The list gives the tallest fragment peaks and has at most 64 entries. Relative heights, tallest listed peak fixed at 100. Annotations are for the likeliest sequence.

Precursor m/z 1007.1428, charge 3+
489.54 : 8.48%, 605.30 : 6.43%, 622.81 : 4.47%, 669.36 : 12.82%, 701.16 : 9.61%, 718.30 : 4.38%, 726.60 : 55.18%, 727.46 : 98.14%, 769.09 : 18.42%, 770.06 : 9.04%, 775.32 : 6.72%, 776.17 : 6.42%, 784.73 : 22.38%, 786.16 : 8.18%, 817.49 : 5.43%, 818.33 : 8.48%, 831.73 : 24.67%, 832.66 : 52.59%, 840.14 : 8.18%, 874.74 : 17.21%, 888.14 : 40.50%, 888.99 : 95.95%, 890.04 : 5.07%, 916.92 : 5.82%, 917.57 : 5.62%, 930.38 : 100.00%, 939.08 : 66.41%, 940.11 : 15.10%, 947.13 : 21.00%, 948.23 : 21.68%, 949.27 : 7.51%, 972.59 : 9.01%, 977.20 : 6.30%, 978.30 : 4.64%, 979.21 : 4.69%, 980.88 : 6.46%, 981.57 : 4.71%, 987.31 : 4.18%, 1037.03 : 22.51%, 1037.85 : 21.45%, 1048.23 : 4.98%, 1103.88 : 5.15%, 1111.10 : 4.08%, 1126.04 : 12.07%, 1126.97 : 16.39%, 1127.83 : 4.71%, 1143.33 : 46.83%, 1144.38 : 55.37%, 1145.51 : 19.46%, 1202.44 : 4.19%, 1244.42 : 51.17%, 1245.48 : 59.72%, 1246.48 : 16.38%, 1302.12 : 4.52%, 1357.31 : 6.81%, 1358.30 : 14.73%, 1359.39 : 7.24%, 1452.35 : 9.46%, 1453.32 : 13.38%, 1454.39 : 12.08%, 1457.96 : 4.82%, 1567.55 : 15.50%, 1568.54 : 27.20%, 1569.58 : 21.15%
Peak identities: 947.13 y8, 1143.33 y10 +PV, 1244.42 y11 +T, 622.81 y11++, 1567.55 y14 +PLI, 784.73 y14++, 727.46 y19+++, 1126.04 y20++ +A, 769.09 b4, 840.14 b5 +A, 977.20 b6 +H, 489.54 b6++, 1048.23 b7 +A, 669.36 b9++ +C[Carbamidomethyl]E, 1452.35 b10 +D, 726.60 b10++, 831.73 b12++ +PL, 888.14 b13++ +I, 939.08 b14++ +T, 987.31 b15++ +P, 1037.03 b16++ +V, 1126.97 b18-H2O++, 770.06 b4 isotope, 978.30 b6 isotope
Suggested sequence: [TMT6plex]-TYC[Carbamidomethyl]DAHAC[Carbamidomethyl]EDPLITPVPTSENPFR [99%]
Formula: C128[13C]4H200N33[15N]O43S2; Monoisotopic mass: 3018.4054 Da; Precursor mass error: +0.4 ppm; Intensity explained: 45%; Cleavages seen: 11 of 23; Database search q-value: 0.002; From protein: Guanine nucleotide-binding protein G(I)/G(S)/G(O) subunit gamma-3 (Gng3, P63216); Position in protein: 43-66

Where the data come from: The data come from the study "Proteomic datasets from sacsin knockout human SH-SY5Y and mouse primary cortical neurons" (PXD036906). Sample organism: Mus musculus. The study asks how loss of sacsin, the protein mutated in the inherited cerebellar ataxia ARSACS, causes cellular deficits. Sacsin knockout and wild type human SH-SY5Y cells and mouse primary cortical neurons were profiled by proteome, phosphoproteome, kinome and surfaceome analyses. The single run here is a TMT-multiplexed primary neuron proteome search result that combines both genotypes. Digestion was done with trypsin. Fragmentation method: CID. MS2 resolution: low (0.5 m/z tolerance).